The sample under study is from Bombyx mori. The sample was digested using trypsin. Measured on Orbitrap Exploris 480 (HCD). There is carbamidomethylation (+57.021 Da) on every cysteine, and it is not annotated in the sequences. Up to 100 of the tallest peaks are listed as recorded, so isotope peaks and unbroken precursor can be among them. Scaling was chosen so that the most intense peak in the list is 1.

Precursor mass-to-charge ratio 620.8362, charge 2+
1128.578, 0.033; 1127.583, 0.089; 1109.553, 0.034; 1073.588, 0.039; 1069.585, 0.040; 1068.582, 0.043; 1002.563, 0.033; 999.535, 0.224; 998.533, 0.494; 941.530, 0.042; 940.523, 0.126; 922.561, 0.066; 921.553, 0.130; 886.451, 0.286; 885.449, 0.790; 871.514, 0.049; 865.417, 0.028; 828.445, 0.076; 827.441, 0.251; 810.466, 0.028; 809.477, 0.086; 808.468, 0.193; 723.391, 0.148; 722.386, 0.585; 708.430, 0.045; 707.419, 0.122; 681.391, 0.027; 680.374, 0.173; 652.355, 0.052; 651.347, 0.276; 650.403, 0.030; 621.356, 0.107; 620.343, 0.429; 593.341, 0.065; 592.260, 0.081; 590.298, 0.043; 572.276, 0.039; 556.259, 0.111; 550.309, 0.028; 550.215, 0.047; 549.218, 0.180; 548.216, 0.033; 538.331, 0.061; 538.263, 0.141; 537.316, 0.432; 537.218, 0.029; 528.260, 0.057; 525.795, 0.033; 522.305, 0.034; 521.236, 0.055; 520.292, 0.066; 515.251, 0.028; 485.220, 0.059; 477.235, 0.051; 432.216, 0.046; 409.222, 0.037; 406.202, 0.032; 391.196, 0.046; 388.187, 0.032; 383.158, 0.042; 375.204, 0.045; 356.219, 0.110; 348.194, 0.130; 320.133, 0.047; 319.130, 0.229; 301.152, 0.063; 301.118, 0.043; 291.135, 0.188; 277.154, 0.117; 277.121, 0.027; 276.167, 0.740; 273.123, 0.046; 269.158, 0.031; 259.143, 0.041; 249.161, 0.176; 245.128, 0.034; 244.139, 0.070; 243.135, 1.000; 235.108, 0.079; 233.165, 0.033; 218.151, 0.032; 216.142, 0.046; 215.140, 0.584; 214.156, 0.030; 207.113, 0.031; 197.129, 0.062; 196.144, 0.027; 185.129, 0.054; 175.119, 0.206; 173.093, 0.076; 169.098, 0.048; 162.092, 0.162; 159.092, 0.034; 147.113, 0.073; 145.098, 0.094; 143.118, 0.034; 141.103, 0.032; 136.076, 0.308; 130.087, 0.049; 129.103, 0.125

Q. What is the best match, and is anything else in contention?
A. LEIYAIFDTR [99%]

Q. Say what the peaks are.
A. 243.14 [b2]; 885.45 [y7]; 276.17 [y2]; 722.39 [y6]; 215.14 [a2]; 998.53 [y8]; 136.08 [imm Y]; 886.45 [y7 iso1]; 651.35 [y5]; 999.54 [y8 iso1]; 175.12 [y1]; 249.16 [internal IY-CO]; 723.39 [y6 iso1]; 538.26 [y4]; 348.19 [internal IYA]; 277.15 [internal IY]; 356.22 [b3]; 1127.58 [y9]; 235.11 [internal YA]; 244.14 [b2 iso1]; 521.24 [y4-NH3]; 185.13 [internal AI]; 652.36 [y5 iso1]; 477.24 [internal EIYA]; 216.14 [a2 iso1]; 391.20 [y3]; 259.14 [y2-NH3]; 1128.58 [y9 iso1]; 406.20 [internal EIY]; 388.19 [internal EIY-H2O]; 207.11 [internal YA-CO]